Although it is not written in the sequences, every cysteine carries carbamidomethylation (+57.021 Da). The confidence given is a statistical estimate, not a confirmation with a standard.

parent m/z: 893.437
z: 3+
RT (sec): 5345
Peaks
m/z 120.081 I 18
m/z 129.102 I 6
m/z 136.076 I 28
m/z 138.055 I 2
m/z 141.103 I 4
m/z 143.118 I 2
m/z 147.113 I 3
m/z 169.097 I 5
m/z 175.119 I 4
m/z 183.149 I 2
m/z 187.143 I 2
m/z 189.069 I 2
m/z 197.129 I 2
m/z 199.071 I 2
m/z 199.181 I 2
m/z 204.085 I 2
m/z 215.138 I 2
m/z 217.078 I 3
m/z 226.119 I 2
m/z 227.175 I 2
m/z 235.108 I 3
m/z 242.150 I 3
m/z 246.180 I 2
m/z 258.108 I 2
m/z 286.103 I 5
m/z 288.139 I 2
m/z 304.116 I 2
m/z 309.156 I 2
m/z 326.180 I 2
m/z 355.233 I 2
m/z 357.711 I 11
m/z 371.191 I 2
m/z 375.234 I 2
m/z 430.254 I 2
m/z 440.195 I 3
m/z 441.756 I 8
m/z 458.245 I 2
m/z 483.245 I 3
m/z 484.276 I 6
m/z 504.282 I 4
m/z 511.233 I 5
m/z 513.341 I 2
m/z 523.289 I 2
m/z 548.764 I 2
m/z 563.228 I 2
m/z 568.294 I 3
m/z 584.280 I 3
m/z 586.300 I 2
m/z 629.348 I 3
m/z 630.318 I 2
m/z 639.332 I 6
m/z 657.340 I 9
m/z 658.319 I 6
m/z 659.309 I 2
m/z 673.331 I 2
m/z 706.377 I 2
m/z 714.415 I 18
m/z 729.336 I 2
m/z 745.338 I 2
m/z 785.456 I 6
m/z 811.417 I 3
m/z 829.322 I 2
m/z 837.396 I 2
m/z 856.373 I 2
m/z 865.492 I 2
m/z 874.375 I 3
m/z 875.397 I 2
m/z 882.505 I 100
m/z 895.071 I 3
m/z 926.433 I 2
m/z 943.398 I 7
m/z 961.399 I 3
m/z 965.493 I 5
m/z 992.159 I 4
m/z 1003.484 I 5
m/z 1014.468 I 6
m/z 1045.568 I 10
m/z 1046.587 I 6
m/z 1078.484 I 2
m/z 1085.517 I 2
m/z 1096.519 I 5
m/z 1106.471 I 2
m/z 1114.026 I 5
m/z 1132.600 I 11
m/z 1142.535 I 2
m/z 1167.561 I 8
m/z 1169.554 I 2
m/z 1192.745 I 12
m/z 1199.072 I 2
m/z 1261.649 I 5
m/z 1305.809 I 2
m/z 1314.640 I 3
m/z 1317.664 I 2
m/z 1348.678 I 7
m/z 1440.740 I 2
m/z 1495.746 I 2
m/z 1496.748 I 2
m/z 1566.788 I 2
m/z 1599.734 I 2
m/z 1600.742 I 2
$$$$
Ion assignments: 175.12 = y1, 375.23 = y3, 504.28 = y4, 714.42 = y6, 357.71 = y6++, 785.46 = y7, 882.51 = y8, 441.76 = y8++, 1045.57 = y9, 523.29 = y9++, 1132.60 = y10, 1261.65 = y11, 189.07 = b2, 288.14 = b3, 458.25 = b5, 586.30 = b7, 657.34 = b8, 811.42 = b10, 568.29 = b7-H2O, 639.33 = b8-H2O, 629.35 = a8, 141.10 = int AP-CO, 169.10 = int AP, 226.12 = int APG, 242.15 = int LGA, 120.08 = Imm-F, 136.08 = Imm-Y
Suggested sequence: MGVGLGAAPGP[Oxidation]GM[Oxidation]AFAESYPAPIETVR
Probability: 0.85
Other possibilities: MGVGLGAAP[Oxidation]GPGM[Oxidation]AFAESYPAPIETVR (prob. 0.10)
The doubt is over which residue is modified.
Modified residues: oxidation on P11 and oxidation on M13
Formula: C118H184N30O37S2
Calculated monoisotopic mass: 2677.2880 Da
Backbone bonds with an ion: 15 of 26
Source protein: Alpha-2-macroglobulin (LOC127362165, A0A8P4G730)
Location: 721-747
Species: Dicentrarchus labrax
Precursor neutral mass: 2677.289 Da

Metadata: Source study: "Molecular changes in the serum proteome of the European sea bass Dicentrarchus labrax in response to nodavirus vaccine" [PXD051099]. The sample analysed here came from Dicentrarchus labrax. Experimental condition: material: blood serum. Digestion: trypsin. Instrument | Orbitrap Exploris 480.